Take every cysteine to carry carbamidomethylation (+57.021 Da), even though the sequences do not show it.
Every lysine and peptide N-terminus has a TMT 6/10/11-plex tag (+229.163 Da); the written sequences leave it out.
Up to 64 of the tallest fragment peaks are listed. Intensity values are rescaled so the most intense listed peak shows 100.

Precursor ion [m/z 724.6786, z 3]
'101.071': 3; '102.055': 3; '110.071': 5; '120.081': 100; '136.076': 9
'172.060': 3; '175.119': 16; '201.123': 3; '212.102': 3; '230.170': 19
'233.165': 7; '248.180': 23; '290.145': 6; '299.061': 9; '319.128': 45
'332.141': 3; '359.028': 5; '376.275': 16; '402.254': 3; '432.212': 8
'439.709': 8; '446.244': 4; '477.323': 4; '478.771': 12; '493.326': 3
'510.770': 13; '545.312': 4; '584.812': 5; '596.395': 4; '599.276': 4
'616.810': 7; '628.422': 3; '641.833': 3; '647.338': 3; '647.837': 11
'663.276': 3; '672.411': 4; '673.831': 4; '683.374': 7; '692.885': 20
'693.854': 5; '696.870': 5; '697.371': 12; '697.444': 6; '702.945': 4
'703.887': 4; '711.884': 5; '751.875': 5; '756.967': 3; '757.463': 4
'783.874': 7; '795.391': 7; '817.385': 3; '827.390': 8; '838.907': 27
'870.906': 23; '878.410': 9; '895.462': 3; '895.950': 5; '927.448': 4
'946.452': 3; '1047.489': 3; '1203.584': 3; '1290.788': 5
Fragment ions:
  175.119 y1 +R
  290.145 y2 +D
  878.410 y8
  439.709 y8 2+
  599.276 y16 3+
  102.055 imm. E
  110.071 imm. H
  120.081 imm. F
  230.170 cleaved tag
Suggested sequence: M(+15.99)FNLDADEIPPDAHADR (0.60)
Precursor neutral mass: 2171.014 Da

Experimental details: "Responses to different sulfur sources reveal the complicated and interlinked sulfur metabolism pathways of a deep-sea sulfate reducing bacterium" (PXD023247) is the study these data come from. organism=Oceanidesulfovibrio marinus. Sample details: run type: fraction series; strain: CS1; material: cells. The digesting enzyme was trypsin. Instrument: Q Exactive Plus; fragmentation: HCD.